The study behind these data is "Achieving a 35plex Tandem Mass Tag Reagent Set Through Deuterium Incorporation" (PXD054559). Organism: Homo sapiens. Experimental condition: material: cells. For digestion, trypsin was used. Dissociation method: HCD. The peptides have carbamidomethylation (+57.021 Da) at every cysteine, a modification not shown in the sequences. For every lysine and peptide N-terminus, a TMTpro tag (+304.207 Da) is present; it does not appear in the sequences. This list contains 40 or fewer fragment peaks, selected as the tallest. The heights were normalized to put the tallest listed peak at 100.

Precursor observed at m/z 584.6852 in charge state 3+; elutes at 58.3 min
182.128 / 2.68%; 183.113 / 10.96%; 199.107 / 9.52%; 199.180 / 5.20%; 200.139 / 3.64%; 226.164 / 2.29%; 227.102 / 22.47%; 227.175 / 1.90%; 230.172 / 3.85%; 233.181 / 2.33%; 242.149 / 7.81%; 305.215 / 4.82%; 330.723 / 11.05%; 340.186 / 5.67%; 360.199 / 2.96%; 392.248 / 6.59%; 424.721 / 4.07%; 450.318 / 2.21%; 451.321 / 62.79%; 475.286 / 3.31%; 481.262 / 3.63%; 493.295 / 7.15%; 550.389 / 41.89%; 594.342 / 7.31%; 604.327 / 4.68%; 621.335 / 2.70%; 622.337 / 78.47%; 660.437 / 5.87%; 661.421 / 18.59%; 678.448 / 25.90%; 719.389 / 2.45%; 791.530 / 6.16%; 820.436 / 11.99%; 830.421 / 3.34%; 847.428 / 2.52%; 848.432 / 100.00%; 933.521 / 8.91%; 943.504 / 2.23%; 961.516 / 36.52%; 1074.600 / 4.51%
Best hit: STEPELIQVK, high, 99%
Mods: only the fixed ones
Chemical formula: C66[13C]14H136N14[15N]4O24
Theoretical neutral mass: 1751.0326 Da
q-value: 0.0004
From protein: Neutral amino acid transporter B(0) (SLC1A5, Q15758)
Organism: Homo sapiens
Identified fragments:
m/z 451.32: y1
m/z 226.16: y1^2
m/z 550.39: y2
m/z 678.45: y3
m/z 791.53: y4
m/z 392.25: b1
m/z 493.30: b2
m/z 622.34: b3
m/z 719.39: b4
m/z 848.43: b5
m/z 961.52: b6
m/z 1074.60: b7
m/z 660.44: y3-H2O
m/z 661.42: y3-NH3
m/z 475.29: b2-H2O
m/z 604.33: b3-H2O
m/z 830.42: b5-H2O
m/z 943.50: b6-H2O
m/z 594.34: a3
m/z 820.44: a5
m/z 933.52: a6
m/z 199.11: int. EP-CO
m/z 199.18: int. LI-CO
m/z 227.10: int. EP
m/z 227.18: int. LI
m/z 242.15: int. IQ
m/z 340.19: int. PEL
m/z 305.22: whole tag